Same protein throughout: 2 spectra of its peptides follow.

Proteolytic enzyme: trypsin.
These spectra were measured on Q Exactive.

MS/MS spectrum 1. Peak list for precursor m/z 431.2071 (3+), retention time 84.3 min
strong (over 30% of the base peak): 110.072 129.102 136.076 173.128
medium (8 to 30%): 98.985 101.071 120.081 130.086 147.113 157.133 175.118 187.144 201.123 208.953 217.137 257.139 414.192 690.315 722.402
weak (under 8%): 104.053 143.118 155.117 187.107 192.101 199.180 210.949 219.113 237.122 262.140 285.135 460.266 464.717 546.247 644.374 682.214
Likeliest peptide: TVYTHDDWVR
Match probability: 0.99
Peak assignments:
* 175.118 = y1
* 460.266 = y3
* 690.315 = y5
* 414.192 = y6²⁺
* 464.717 = y7²⁺
* 546.247 = y8²⁺
* 201.123 = b2
* 173.128 = a2
* 110.072 = imm H
* 136.076 = imm Y

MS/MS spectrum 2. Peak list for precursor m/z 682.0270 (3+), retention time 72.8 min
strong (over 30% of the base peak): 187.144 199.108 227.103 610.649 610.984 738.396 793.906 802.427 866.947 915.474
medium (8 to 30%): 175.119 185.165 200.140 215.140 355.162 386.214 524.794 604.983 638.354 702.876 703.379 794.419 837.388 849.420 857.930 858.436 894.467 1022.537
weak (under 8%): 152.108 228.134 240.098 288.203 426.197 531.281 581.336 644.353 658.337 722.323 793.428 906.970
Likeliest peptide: LTPEQAENIINAAHRPNR
Match probability: 0.99
Peak assignments:
* 175.119 = y1
* 386.214 = y3
* 524.794 = y9²⁺
* 581.336 = y10²⁺
* 638.354 = y11²⁺
* 702.876 = y12²⁺
* 738.396 = y13²⁺
* 802.427 = y14²⁺
* 866.947 = y15²⁺
* 915.474 = y16²⁺
* 610.649 = y16³⁺
* 215.140 = b2
* 793.428 = y14-H2O²⁺
* 793.906 = y14-NH3²⁺
* 858.436 = y15-NH3²⁺
* 906.970 = y16-NH3²⁺
* 187.144 = a2
* 1022.537 = precursor²⁺
* 199.108 = int TP
* 200.140 = int NI-CO
* 227.103 = int PE
* 228.134 = int NI
* 355.162 = int PEQ
* 426.197 = int PEQA
* 610.984 = y16³⁺ isotope
* 703.379 = y12²⁺ isotope

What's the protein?
Uncharacterized protein (THAPSDRAFT_4819, B8C0D8, Thalassiosira pseudonana).

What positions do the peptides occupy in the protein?
TVYTHDDWVR (25-34), LTPEQAENIINAAHRPNR (222-239).

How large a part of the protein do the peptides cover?
28 of 390 residues, which is 7%.